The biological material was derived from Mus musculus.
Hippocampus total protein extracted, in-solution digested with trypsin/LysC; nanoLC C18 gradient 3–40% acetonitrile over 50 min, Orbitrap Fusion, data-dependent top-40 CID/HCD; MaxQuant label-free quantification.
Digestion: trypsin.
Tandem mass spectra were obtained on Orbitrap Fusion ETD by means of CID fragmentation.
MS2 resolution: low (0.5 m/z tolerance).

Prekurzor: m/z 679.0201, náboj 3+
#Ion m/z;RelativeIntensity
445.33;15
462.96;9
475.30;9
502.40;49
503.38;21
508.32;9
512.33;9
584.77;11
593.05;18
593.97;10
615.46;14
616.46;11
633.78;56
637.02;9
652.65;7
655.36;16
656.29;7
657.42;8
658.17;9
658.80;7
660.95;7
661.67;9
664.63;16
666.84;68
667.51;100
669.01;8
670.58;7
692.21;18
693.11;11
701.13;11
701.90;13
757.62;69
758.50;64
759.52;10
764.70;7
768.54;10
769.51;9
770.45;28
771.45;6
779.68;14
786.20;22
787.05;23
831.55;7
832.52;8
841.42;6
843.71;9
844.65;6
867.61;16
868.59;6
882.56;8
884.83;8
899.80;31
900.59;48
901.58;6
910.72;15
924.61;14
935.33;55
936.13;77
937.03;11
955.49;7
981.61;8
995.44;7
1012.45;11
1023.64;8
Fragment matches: 462.96 [b9(2+)]; 508.32 [y4]; 512.33 [b10(2+)]; 584.77 [y11(2+)]; 633.78 [b13(2+)]; 655.36 [y5]; 656.29 [y5 13C]; 764.70 [b15(2+)]; 768.54 [b7]; 770.45 [y6]; 771.45 [y6 13C]; 841.42 [y7]; 867.61 [b8]; 868.59 [b8 13C]; 924.61 [b9]; 955.49 [y8]; 995.44 [y9-NH3]; 1012.45 [y9]; 1023.64 [b10]
Rank 1: LPMSIIIVGVGNADFSDMR (fairly confident, 90%)
Calculated mass: 2034.0278 Da; Precursor mass error: +5.2 ppm; Share of listed intensity explained: 20%; Bonds covered: 9 of 18; Source protein: Copine-6 (Cpne6, Q9Z140); Position in protein: 462-480